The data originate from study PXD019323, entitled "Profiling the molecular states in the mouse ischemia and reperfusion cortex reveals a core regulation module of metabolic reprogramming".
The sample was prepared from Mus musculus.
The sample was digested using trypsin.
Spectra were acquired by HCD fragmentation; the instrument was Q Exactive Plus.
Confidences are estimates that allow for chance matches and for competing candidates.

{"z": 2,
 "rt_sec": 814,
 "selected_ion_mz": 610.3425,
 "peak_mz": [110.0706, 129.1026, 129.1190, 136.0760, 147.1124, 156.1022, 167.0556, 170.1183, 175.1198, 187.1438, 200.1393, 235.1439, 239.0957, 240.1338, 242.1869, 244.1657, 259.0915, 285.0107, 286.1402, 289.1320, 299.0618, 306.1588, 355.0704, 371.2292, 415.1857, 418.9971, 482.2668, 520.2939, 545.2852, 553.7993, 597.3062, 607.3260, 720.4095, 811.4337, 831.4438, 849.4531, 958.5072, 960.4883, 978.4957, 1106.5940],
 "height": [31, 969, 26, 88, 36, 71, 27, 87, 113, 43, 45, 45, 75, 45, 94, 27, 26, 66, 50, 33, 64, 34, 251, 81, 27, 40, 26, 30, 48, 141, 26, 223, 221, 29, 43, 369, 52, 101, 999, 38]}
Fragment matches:
978.4957 → y7
849.4531 → y6
607.3260 → y4
720.4095 → y5
553.7993 → y8 2+
175.1198 → y1
960.4883 → y7-H2O
242.1869 → b2
371.2292 → b3
545.2852 → y8-NH3 2+
831.4438 → y6-H2O
1106.5940 → y8
306.1588 → y2
289.1320 → y2-NH3
520.2939 → y3
482.2668 → b4-H2O
259.0915 → internal EE
Sequences that fit:
1. LKEEISK(hib)MR | probable
Modified residues: hydroxyisobutyrylation on K7
Elemental formula: C52H94N14O17S
Monoisotopic mass: 1218.6642 Da
Precursor error: +5.1 ppm
Protein: Stress-70 protein, mitochondrial (Hspa9, P38647)
Protein positions: 611-619
Protein's organism: Mus musculus